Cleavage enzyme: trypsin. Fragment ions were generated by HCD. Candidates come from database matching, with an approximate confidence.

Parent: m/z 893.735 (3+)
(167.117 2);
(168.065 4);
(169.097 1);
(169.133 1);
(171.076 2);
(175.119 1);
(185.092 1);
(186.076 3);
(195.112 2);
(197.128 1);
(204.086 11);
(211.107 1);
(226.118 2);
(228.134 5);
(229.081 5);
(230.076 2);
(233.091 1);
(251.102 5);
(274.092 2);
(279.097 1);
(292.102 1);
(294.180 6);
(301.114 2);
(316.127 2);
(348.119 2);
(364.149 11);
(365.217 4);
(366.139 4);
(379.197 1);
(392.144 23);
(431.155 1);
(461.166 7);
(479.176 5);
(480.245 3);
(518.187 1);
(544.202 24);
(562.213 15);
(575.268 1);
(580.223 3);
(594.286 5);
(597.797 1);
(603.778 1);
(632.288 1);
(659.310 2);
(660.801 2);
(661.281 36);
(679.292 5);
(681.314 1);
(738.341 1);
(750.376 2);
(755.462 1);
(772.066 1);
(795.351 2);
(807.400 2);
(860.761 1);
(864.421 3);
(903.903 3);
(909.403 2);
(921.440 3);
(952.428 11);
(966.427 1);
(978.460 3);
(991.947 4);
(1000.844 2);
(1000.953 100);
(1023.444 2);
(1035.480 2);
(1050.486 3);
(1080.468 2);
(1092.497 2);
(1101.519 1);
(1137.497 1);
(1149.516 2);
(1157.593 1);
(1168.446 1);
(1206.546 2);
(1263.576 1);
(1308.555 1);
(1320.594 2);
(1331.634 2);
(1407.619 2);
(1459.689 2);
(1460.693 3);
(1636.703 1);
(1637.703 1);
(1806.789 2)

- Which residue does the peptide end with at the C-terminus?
  K, that is, lysine.

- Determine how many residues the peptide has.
  31 residues long.

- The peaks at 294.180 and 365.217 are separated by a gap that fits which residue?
  Between the peaks lies a gap of 71.037, matching alanine (A), for which the residue mass is 71.037.

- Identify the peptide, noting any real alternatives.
  (+42.01)-ADYSTVPPPSSGSAGGGGGGGGGGGVNDAFK [secure, 99%]

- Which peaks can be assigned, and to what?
  294.18 = y2, 365.22 = y3, 480.25 = y4, 594.29 = y5, 750.38 = y7, 807.40 = y8, 864.42 = y9, 921.44 = y10, 978.46 = y11, 1035.48 = y12, 1092.50 = y13, 1149.52 = y14, 575.27 = y14^2, 1206.55 = y15, 603.78 = y15^2, 1263.58 = y16, 632.29 = y16^2, 1320.59 = y17, 660.80 = y17^2, 1806.79 = y23, 903.90 = y23^2, 952.43 = y24^2, 1000.95 = y25^2, 1050.49 = y26^2, 229.08 = b2, 392.14 = b3, 479.18 = b4, 580.22 = b5, 679.29 = b6, 991.95 = y25-H2O^2, 461.17 = b4-H2O, 562.21 = b5-H2O, 661.28 = b6-H2O, 364.15 = a3, 167.12 = int(PP-CO), 169.13 = int(VP-CO), 185.09 = int(PS), 195.11 = int(PP), 197.13 = int(VP), 230.08 = int(ND), 233.09 = int(YS-H2O), 251.10 = int(YS), 279.10 = int(DY), 301.11 = int(NDA), 379.20 = int(PPPS)

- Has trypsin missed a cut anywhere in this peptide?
  No, none.

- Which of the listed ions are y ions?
  y2, y3, y4, y5, y7, y8, y9, y10, y11, y12, y13, y14, y15, y16, y17, y23, y24, y25 and y26.

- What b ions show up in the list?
  b2, b3, b4, b5 and b6.

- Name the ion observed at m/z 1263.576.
  The identity of the m/z 1263.576 peak is y16: the last 16 residues (GGGGGGGGGGVNDAFK), charge 1+.